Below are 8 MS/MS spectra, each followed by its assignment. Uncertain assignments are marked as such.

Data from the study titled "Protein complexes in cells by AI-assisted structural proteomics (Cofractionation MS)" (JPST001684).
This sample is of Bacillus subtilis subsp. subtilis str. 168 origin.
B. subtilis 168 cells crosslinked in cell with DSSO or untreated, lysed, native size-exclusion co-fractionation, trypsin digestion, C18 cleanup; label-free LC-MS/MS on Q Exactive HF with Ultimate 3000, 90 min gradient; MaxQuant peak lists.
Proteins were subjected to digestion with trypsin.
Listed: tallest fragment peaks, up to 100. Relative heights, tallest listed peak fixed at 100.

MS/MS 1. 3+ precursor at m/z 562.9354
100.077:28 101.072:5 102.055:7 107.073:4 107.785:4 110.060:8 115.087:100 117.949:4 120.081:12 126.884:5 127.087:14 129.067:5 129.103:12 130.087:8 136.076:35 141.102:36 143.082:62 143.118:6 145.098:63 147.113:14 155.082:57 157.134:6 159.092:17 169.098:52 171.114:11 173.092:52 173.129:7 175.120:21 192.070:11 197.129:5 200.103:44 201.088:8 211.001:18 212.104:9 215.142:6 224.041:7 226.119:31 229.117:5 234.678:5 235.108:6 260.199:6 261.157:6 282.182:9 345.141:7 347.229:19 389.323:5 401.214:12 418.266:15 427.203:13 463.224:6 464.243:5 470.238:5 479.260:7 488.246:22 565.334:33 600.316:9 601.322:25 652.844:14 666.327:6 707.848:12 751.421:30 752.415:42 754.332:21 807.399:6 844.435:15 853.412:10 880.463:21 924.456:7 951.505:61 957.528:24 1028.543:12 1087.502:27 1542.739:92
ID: AAGATDIYAVELSPER, carrying an aluminium ion in place of three protons (+23.958 Da) at an undetermined site - 90%
Annotated peaks:
115.087 → a2
143.082 → b2
200.103 → b3
136.076 → imm. Y
1087.502 → y9
488.246 → y4
175.120 → y1
754.332 → y6
427.203 → y7^2
401.214 → y3
102.055 → imm. E
345.141 → internal GATD
470.238 → y4-18

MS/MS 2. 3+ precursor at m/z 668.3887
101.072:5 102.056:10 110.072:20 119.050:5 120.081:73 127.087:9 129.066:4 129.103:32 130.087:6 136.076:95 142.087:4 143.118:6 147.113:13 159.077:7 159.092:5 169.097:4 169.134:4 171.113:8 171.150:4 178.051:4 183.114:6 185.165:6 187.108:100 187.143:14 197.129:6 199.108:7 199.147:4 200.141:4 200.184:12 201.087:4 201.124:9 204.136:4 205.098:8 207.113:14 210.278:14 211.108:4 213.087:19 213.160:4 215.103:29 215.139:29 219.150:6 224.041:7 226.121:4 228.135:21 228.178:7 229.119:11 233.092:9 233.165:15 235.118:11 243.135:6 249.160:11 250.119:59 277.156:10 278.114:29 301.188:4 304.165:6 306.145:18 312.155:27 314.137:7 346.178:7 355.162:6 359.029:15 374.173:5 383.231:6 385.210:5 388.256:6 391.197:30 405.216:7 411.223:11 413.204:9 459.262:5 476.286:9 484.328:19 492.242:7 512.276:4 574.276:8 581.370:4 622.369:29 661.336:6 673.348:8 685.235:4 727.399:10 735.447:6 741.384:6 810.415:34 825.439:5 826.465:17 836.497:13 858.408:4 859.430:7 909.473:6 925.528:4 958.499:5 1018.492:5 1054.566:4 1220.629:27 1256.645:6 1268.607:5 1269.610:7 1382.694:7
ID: unassigned

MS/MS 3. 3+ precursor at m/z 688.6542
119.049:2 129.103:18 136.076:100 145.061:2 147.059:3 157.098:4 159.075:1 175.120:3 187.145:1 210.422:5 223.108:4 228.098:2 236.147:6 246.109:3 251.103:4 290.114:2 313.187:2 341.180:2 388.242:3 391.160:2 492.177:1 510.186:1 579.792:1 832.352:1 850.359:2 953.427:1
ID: GVSGSC[+71.0371]NIDVVC[+71.0371]PEGDGRR isolated at M+2 - 60%
Annotated peaks:
129.103 → a2
157.098 → b2
388.242 → y3
175.120 → y1
579.792 → y10^2
953.427 → y17^2

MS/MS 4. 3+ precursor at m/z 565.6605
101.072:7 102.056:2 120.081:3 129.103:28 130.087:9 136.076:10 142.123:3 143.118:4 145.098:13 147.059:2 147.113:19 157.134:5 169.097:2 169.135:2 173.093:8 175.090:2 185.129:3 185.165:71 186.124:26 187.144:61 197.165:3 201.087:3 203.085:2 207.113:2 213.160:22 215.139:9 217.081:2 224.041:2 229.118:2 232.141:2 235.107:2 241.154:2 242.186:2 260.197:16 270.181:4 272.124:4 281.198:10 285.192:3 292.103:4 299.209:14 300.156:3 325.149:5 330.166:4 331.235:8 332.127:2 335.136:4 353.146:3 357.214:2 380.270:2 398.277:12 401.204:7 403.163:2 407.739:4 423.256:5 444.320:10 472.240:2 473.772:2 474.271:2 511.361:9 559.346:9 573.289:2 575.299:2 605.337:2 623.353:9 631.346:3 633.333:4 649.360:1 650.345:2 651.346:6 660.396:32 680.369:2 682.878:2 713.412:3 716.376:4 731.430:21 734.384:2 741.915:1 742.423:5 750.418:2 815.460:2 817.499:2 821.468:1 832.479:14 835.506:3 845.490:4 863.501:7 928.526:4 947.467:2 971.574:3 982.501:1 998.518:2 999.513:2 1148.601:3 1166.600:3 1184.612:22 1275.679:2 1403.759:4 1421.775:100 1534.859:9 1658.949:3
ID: LVGKLPN(-17.03)GTTATDLALK - 70%
Annotated peaks:
185.165 → a2
660.396 → y6
129.103 → y1-18
186.124 → internal GK
213.160 → b2
1184.612 → y12
731.430 → y7
147.113 → y1
260.197 → y2
832.479 → y8
299.209 → internal GKL
145.098 → internal TA-28
398.277 → b4
444.320 → y4
130.087 → y1-17
511.361 → b5
559.346 → y5
173.093 → internal TA
331.235 → y3
863.501 → b9
401.204 → internal ATDL
157.134 → internal LA-28
407.739 → y8-18^2
270.181 → b3
845.490 → b9-18
330.166 → internal TDL
300.156 → internal DLA
1166.600 → y12-18
353.146 → internal PN(-17.03)GT
185.129 → internal LA
835.506 → a9
285.192 → internal VGK
242.186 → a3
380.270 → b4-18
474.271 → b10-18^2 iso1
473.772 → b10-18^2
357.214 → y7-18^2
815.460 → y8-17
682.878 → b14^2
217.081 → internal TD
229.118 → internal DL
741.915 → y15^2
649.360 → y13^2

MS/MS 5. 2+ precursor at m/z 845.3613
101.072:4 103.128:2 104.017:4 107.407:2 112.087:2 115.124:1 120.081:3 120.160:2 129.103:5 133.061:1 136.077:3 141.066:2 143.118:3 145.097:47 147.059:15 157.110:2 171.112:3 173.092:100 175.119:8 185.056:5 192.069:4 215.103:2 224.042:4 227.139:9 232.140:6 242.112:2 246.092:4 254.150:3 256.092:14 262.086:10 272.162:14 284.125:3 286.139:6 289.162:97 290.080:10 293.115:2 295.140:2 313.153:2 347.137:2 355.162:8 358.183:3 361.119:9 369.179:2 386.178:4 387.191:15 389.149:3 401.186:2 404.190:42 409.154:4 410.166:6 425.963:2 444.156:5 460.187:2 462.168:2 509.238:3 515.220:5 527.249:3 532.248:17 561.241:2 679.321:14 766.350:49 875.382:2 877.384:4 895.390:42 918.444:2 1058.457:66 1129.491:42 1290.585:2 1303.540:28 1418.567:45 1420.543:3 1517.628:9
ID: TAVDC[+71.0371]AYESFQN[+0.9840]GGR - 90%
Annotated peaks:
173.092 → b2
289.162 → y3
1058.457 → y9
766.350 → y7
145.097 → a2
1418.567 → y12
404.190 → y4
1129.491 → y10
895.390 → y8
1303.540 → y11
532.248 → y5
387.191 → b4
679.321 → y6
272.162 → b3
290.080 → internal DC[+71.0371]
262.086 → internal DC[+71.0371]-28
361.119 → internal DC[+71.0371]A
1517.628 → y13
175.119 → y1
232.140 → y2
286.139 → internal AVD
515.220 → y5-17
877.384 → y8-18
101.072 → imm. Q
246.092 → internal C[+71.0371]A
409.154 → internal C[+71.0371]AY
386.178 → y4-18
389.149 → internal VDC[+71.0371]
136.077 → imm. Y
254.150 → b3-18
120.081 → imm. F
171.112 → internal AV
143.118 → internal AV-28
293.115 → internal YE
460.187 → internal AVDC[+71.0371]
561.241 → b5
369.179 → b4-18
215.103 → internal VD
112.087 → imm. R-17
157.110 → y1-18

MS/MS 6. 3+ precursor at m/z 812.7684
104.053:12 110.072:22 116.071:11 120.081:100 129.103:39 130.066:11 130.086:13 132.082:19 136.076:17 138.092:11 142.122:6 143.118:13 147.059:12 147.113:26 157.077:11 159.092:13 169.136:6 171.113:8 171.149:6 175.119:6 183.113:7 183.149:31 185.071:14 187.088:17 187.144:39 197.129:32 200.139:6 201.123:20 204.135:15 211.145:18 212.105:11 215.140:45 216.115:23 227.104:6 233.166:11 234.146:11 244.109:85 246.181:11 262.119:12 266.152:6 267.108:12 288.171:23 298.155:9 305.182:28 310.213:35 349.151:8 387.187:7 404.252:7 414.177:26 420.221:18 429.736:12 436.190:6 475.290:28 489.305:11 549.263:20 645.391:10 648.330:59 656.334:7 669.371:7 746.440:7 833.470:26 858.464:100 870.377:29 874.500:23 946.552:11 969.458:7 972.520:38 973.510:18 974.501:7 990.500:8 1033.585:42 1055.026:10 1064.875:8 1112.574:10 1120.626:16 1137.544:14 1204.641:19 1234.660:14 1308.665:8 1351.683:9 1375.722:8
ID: ITLANNPSHLE(+14.02)FINPIVEGSTR - 90%
Annotated peaks:
120.081 → imm. F
858.464 → y8
648.330 → y6
215.140 → b2
187.144 → a2
972.520 → y9
310.213 → b3-18
197.129 → b2-18
110.072 → imm. H
549.263 → y5
1204.641 → b11
420.221 → y4
429.736 → y8^2
1055.026 → y19^2
1351.683 → b12
1375.722 → y12
175.119 → y1

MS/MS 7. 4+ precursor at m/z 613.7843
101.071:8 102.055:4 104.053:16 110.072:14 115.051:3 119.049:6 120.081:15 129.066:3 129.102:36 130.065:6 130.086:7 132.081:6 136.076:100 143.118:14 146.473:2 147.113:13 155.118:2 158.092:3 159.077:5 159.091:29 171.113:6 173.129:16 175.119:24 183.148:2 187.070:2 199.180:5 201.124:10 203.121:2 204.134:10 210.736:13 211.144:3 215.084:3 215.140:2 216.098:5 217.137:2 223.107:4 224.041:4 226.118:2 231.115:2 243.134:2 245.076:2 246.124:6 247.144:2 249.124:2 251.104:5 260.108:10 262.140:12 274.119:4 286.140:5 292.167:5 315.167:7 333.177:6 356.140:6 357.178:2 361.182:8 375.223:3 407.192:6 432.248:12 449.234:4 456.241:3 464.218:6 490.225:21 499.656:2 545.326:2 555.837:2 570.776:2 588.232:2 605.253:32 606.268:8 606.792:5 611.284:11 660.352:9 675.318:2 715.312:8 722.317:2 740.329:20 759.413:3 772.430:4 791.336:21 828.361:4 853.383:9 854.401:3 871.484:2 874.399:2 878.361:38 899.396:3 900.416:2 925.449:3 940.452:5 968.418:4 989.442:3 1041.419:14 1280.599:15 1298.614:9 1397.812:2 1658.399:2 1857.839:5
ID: KYN(+0.98)GGGHPLASGASIYSWDEADR - 98%
Annotated peaks:
136.076 → imm. Y
878.361 → y7
605.253 → y5
159.091 → imm. W
175.119 → y1
490.225 → y4
791.336 → y6
173.129 → internal SI-28
1280.599 → b14-18
110.072 → imm. H
1041.419 → y8
201.124 → internal SI
1298.614 → b14
715.312 → b7
101.071 → internal GA-28
361.182 → y3
464.218 → b4
246.124 → internal SW-28
407.192 → b3
251.104 → internal YS
216.098 → internal ASG
159.077 → internal AS
292.167 → b2
1857.839 → y17-17
274.119 → internal SW
223.107 → internal YS-28
102.055 → imm. E
158.092 → y1-17
925.449 → b9
211.144 → internal PL
129.066 → internal GA
115.051 → internal GG
245.076 → internal DE
183.148 → internal PL-28
588.232 → y5-17
187.070 → internal AD
570.776 → b12^2

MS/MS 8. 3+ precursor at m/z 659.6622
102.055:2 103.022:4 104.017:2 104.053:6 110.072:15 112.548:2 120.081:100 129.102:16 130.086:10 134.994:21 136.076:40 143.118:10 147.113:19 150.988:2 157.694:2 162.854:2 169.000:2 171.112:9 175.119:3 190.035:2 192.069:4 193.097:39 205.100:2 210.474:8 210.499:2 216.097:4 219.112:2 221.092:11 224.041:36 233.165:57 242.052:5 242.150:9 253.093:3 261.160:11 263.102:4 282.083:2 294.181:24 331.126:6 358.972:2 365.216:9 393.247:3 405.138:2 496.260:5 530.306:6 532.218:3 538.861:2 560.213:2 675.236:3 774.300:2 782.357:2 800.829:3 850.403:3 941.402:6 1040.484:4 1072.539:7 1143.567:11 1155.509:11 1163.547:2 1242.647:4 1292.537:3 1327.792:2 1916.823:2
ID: GYDSAGIAVAN(+0.98)EQGIHVFK - 55% or GYDSAGIAVANEQ(+0.98)GIHVFK - 30%
Annotated peaks, assuming the first:
120.081 → imm. F
136.076 → imm. Y
193.097 → a2
294.181 → y2
147.113 → y1
129.102 → y1-18
110.072 → imm. H
221.092 → b2
1143.567 → y10
143.118 → internal GI-28
130.086 → y1-17
242.150 → internal AGI
171.112 → internal GI
1072.539 → y9
530.306 → y4
331.126 → internal DSAG
1242.647 → y11
216.097 → internal SAG
393.247 → y3
102.055 → imm. E
405.138 → b4-18